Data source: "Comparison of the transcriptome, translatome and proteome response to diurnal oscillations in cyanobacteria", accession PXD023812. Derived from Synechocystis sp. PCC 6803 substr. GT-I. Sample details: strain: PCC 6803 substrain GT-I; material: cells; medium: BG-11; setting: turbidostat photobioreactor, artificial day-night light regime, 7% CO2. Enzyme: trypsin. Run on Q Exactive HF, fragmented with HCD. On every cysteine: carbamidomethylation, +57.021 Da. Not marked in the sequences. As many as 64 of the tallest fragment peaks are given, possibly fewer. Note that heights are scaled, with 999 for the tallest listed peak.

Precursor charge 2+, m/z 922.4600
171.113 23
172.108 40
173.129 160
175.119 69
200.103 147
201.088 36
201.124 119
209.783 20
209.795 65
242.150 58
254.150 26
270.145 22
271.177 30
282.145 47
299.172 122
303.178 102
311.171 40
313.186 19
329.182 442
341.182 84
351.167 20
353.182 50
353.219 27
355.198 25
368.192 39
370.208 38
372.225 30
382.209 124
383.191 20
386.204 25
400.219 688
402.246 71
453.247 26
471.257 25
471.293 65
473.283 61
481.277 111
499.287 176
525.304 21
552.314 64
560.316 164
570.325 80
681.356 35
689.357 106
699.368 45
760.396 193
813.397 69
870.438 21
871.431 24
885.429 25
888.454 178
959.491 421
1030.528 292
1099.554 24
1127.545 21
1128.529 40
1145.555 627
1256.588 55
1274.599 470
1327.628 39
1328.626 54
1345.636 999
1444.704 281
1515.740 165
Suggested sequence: SIQAVAEN(deam)AAQAESAVQR, probability 99%
Formula: C75H126N24O30 | Cleavages seen: 16 of 17 | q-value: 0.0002 | Species: Synechocystis sp. | Measured neutral mass: 1842.905 Da
Peak identities: 171.113 [int AV], 172.108 [int QA-CO], 173.129 [a(2)], 175.119 [y(1)], 200.103 [int QA], 201.088 [int AE], 201.124 [b(2)], 242.150 [int IQ], 299.172 [int QAV], 303.178 [y(2)], 311.171 [b(3)-H2O], 313.186 [int IQA], 329.182 [b(3)], 370.208 [int QAVA], 372.225 [a(4)], 382.209 [b(4)-H2O], 383.191 [b(4)-NH3], 386.204 [int SAVQ], 400.219 [b(4)], 402.246 [y(3)], 471.293 [a(5)], 473.283 [y(4)], 481.277 [b(5)-H2O], 499.287 [b(5)], 552.314 [b(6)-H2O], 560.316 [y(5)], 570.325 [b(6)], 681.356 [b(7)-H2O], 689.357 [y(6)], 699.368 [b(7)], 760.396 [y(7)], 813.397 [y(16)-H2O 2+], 870.438 [y(8)-H2O], 871.431 [y(8)-NH3], 885.429 [b(9)], 888.454 [y(8)], 959.491 [y(9)], 1030.528 [y(10)], 1127.545 [y(11)-H2O], 1128.529 [y(11)-NH3], 1145.555 [y(11)], 1256.588 [y(12)-H2O], 1274.599 [y(12)], 1327.628 [y(13)-H2O], 1328.626 [y(13)-H2O M+1], 1345.636 [y(13)], 1444.704 [y(14)], 1515.740 [y(15)]